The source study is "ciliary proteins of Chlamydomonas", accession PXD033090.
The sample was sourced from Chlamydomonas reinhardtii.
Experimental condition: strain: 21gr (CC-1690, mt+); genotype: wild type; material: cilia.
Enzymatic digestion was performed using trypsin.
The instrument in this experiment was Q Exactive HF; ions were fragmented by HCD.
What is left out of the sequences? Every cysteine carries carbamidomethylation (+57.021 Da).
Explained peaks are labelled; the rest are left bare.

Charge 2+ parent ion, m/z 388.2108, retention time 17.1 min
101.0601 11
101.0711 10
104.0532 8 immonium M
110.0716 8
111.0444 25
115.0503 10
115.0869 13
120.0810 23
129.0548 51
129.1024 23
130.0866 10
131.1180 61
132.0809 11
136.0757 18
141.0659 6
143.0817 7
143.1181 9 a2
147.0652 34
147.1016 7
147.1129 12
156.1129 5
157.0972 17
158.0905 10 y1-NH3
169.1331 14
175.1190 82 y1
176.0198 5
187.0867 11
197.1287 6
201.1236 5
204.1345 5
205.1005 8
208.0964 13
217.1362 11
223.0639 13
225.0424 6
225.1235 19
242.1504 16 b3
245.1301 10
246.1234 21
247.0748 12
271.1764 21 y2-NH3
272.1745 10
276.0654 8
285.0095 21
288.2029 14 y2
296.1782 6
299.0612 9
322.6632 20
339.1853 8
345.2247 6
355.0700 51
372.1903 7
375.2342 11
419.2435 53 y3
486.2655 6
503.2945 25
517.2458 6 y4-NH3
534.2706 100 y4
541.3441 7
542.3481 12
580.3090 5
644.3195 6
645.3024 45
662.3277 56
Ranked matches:
- AVADMLR (90%)
Theoretical neutral mass: 774.4058 Da; Intensity explained: 28%; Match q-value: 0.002; Protein's organism: Chlamydomonas reinhardtii; Neutral mass: 774.407 Da; Cleavage: one end was not made by the enzyme; Order taken from the database: A1-A3